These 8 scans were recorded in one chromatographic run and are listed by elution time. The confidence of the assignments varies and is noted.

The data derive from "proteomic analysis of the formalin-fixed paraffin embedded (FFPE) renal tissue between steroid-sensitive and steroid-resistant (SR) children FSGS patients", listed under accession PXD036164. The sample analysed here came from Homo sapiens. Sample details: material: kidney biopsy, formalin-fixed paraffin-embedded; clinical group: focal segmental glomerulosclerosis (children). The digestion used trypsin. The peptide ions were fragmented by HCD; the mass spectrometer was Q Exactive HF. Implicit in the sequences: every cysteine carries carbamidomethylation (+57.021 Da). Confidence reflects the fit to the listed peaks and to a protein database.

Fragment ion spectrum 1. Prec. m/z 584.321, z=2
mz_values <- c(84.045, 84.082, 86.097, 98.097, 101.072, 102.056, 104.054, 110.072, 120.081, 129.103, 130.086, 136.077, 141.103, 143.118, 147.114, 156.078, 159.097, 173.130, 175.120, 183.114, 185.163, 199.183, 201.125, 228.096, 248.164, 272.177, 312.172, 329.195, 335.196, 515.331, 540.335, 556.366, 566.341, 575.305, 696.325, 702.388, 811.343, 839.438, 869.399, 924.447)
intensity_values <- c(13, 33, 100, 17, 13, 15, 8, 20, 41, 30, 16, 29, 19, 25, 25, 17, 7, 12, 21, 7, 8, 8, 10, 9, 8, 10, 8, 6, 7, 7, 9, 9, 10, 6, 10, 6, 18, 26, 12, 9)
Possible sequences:
#1 K(+14.02)WPLYMSTK (confidence 0.90)
Observed mass: 1166.627 Da
Fragment ions: 147.114 y1; 248.164 y2; 335.196 y3; 839.438 y7; 329.195 b2; 702.388 b5; 129.103 y1-H2O; 130.086 y1-NH3; 312.172 b2-NH3; 575.305 prec-H2O^2+; 84.082 immonium K-NH3; 86.097 immonium L/I; 104.054 immonium M; 136.077 immonium Y

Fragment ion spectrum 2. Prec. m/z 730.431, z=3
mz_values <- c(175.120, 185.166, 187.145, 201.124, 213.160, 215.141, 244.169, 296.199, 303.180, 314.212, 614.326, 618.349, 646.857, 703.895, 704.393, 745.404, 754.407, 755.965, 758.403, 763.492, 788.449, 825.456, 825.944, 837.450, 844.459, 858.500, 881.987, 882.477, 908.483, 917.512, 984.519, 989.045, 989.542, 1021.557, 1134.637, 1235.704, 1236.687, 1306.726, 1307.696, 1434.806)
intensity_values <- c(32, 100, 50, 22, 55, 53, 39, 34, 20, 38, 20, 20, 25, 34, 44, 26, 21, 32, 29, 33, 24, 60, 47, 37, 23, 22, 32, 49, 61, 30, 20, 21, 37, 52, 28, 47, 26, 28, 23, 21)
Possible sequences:
#1 LVTLISQQATLLASNEAFK(+14.02)K (confidence 0.60)
#2 LVTLISQQATLLASNE(+14.02)AFKK (confidence 0.20)
#3 LVTLISQQATLLASNEAFKK(+14.02) (confidence 0.05)
#4 another sequence or form (confidence 0.15)
The doubt is over which residue is modified.
Observed mass: 2188.271 Da
Fragment ions for the leading candidate: 837.450 y7; 908.483 y8; 1021.557 y9; 1134.637 y10; 1235.704 y11; 618.349 y11^2+; 1306.726 y12; 1434.806 y13; 825.456 y15^2+; 881.987 y16^2+; 989.045 y18^2+; 213.160 b2; 314.212 b3; 296.199 b3-H2O; 185.166 a2; 187.145 internal TL-CO; 201.124 internal VT; 215.141 internal TL; 989.542 y18^2+ M+1

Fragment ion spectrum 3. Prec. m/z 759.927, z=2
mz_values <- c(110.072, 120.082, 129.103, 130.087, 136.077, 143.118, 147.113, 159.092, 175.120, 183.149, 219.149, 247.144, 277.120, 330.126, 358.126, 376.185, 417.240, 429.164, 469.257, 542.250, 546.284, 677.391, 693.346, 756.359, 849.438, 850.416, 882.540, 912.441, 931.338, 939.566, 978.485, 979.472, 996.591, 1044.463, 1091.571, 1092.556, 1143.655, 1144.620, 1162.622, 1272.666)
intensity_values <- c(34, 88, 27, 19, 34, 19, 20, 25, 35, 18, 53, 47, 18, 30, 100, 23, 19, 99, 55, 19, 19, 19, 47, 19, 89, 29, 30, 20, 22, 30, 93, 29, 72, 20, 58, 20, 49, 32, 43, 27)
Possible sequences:
#1 VFEFGGPEVLK(+27.99)LR (confidence 0.85)
#2 another sequence or form (confidence 0.15)
Observed mass: 1517.839 Da
Fragment ions: 175.120 y1; 882.540 y7; 939.566 y8; 996.591 y9; 1143.655 y10; 247.144 b2; 376.185 b3; 219.149 a2; 120.082 immonium F

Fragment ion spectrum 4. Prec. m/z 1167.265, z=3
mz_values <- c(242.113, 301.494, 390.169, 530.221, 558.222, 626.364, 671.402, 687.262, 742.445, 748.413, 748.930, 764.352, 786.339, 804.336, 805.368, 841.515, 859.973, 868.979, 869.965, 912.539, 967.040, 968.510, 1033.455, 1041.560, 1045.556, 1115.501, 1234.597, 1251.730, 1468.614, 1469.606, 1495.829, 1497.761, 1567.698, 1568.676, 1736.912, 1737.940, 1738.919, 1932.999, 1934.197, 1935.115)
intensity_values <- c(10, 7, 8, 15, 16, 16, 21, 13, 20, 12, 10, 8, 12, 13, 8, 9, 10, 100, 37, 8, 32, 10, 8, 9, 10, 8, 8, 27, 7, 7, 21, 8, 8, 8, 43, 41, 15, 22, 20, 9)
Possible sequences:
#1 EEGPYEVEVTYDGVPVPGSPFPLEAVAPTK(+14.02)PSK (confidence 0.35)
#2 another sequence or form (confidence 0.65)
Observed mass: 3498.773 Da
Fragment ions: 671.402 y6; 742.445 y7; 841.515 y8; 912.539 y9; 1251.730 y12; 626.364 y12^2+; 1495.829 y14; 868.979 y17^2+; 967.040 y19^2+; 804.336 b7; 1468.614 b13; 1567.698 b14; 859.973 y17-H2O^2+; 558.222 b5-H2O; 687.262 b6-H2O; 786.339 b7-H2O; 1115.501 b10-H2O; 242.113 internal PGS; 1469.606 b13 M+1

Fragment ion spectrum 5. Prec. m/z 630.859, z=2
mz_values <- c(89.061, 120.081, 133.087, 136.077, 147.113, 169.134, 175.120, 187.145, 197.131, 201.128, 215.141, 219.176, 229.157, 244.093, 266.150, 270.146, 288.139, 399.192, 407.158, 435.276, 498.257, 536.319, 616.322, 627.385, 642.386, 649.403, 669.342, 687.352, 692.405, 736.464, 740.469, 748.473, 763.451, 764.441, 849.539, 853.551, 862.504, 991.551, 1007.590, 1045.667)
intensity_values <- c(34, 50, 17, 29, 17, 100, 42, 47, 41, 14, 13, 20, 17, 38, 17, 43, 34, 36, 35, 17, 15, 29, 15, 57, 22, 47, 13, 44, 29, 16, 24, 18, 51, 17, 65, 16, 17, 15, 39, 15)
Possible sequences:
#1 (+27.99)-IQEVAGSLIFR (confidence 0.90)
Observed mass: 1259.703 Da
Fragment ions: 175.120 y1; 435.276 y3; 692.405 y6; 763.451 y7; 862.504 y8; 991.551 y9; 270.146 b2; 399.192 b3; 498.257 b4; 120.081 immonium F

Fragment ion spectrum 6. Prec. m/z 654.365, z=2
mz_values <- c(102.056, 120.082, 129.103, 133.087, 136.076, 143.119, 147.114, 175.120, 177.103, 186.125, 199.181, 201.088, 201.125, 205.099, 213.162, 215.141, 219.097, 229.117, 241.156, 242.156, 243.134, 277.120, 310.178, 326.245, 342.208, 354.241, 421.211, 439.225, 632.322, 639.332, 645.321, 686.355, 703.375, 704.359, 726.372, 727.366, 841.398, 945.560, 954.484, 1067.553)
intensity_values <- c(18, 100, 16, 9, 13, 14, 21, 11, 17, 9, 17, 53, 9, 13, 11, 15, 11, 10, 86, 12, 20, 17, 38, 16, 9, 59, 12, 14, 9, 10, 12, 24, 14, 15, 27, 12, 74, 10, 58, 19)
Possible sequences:
#1 (+27.99)-IVLLDSSLEYK (confidence 0.85)
#2 another sequence or form (confidence 0.15)
Observed mass: 1306.715 Da
Fragment ions: 147.114 y1; 310.178 y2; 439.225 y3; 639.332 y5; 726.372 y6; 841.398 y7; 954.484 y8; 241.156 b2; 354.241 b3; 129.103 y1-H2O; 421.211 y3-H2O; 213.162 a2; 326.245 a3; 201.125 internal SL; 215.141 internal LE-CO; 243.134 internal LE; 102.056 immonium E; 136.076 immonium Y

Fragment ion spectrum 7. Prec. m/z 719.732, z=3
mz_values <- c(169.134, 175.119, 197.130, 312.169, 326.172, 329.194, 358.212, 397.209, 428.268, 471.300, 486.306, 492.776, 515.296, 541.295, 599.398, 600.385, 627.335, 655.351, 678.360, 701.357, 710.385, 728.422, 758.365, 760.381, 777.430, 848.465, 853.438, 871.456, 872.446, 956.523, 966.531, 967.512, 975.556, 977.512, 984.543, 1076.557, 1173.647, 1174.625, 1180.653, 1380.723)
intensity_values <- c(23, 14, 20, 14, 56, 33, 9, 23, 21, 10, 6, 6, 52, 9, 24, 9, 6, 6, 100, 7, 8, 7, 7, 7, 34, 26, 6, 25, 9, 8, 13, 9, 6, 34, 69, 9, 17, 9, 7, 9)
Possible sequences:
#1 (+27.99)-DLEKPFLLPVEAVYSVPGR (confidence 0.55)
#2 another sequence or form (confidence 0.45)
Observed mass: 2156.174 Da
Fragment ions: 175.119 y1; 329.194 y3; 428.268 y4; 515.296 y5; 678.360 y6; 777.430 y7; 848.465 y8; 977.512 y9; 1076.557 y10; 1173.647 y11; 758.365 b6; 871.456 b7; 984.543 b8; 492.776 b8^2+; 541.295 b9^2+; 1180.653 b10; 655.351 b11^2+; 1380.723 b12; 312.169 y3-NH3; 853.438 b7-H2O; 966.531 b8-H2O; 967.512 b8-NH3; 169.134 internal PV-CO; 197.130 internal PV; 326.172 internal PVE; 358.212 internal PFL; 397.209 internal PVEA; 471.300 internal PFLL; 486.306 internal KPFL

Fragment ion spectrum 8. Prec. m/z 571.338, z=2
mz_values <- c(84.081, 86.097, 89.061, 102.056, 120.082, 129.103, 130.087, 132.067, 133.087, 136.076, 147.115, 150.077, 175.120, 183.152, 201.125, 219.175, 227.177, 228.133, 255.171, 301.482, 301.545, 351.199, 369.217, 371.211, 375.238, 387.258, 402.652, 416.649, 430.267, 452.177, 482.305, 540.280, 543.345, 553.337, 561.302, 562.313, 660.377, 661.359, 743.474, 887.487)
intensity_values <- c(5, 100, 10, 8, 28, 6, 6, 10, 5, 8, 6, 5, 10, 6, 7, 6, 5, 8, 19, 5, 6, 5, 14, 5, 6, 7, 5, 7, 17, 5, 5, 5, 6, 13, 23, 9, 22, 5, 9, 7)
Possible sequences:
#1 (+27.99)-LINLVGESLR (confidence 0.85)
#2 another sequence or form (confidence 0.15)
Observed mass: 1140.661 Da
Fragment ions: 175.120 y1; 375.238 y3; 561.302 y5; 660.377 y6; 887.487 y8; 255.171 b2; 369.217 b3; 482.305 b4; 351.199 b3-H2O; 227.177 a2; 201.125 internal SL; 86.097 immonium L/I; 102.056 immonium E